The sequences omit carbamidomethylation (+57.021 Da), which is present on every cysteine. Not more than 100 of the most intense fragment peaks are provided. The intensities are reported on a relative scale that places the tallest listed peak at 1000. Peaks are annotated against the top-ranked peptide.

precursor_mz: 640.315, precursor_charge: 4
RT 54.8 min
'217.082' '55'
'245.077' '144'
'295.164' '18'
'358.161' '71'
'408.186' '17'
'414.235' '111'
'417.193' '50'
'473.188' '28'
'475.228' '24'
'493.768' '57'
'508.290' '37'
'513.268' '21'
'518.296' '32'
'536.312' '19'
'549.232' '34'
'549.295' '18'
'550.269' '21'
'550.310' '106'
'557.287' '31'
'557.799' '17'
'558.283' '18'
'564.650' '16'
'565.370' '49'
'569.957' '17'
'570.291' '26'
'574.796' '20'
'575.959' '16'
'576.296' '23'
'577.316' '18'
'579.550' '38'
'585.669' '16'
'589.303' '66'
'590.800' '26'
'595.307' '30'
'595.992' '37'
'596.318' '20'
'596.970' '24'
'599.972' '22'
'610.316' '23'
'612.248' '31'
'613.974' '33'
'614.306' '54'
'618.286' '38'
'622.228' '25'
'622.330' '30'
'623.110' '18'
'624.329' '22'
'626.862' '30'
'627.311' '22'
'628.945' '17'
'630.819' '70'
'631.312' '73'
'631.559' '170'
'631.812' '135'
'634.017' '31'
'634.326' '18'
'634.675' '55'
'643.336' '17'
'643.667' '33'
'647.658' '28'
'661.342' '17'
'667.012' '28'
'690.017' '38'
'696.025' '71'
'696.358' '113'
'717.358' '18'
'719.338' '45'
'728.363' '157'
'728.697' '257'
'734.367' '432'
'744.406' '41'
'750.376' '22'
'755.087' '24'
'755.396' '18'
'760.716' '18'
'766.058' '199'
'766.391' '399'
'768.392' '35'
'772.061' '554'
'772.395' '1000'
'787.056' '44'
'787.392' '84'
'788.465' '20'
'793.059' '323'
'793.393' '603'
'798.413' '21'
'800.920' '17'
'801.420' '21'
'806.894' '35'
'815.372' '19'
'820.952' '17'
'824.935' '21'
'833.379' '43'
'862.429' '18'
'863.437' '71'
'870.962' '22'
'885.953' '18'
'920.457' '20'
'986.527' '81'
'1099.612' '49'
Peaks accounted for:
| m/z | ion |
|---|---|
| 772.395 | y21³⁺ iso1 |
| 793.393 | b22³⁺ iso1 |
| 772.061 | y21³⁺ |
| 734.367 | y20³⁺ |
| 793.059 | b22³⁺ |
| 245.077 | b2 |
| 696.358 | y19³⁺ iso1 |
| 863.437 | b16²⁺ |
| 696.025 | y19³⁺ |
| 358.161 | b3 |
| 217.082 | a2 |
| 614.306 | b17³⁺ iso1 |
| 417.193 | y7²⁺ |
| 719.338 | y6 |
| 833.379 | y7 |
| 618.286 | y5 |
| 806.894 | b15²⁺ |
| 549.232 | b10-NH3²⁺ |
| 613.974 | b17³⁺ |
| 643.667 | y17³⁺ iso1 |
| 647.658 | b18³⁺ |
| 667.012 | y18³⁺ |
| 473.188 | b4 |
| 576.296 | b16³⁺ iso1 |
| 920.457 | b17²⁺ |
| 815.372 | y7-H2O |
| 643.336 | y17³⁺ |
| 408.186 | y7-H2O²⁺ |
| 575.959 | b16³⁺ |
Plausible peptides:
1. DEIDSAPEEKARGITINTAHVEY (very likely)
Calculated mass: 2557.2296 Da | Share of listed intensity explained: 54% | Species: Chlamydomonas reinhardtii | Neutral mass: 2557.231 Da

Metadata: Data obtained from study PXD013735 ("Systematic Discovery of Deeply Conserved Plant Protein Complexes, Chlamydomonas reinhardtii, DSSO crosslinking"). This one is from Chlamydomonas reinhardtii. Recorded for this sample: run type: fraction series; strain: UTEX 90; material: whole-cell native extract; treatment: DSSO crosslinking (0.5 mM, 1 hour); extract: size exclusion chromatography fraction of native extract; fraction: SEC fraction 15. Protease used: chymotrypsin. Acquisition details: instrument Orbitrap Fusion Lumos, fragmentation CID.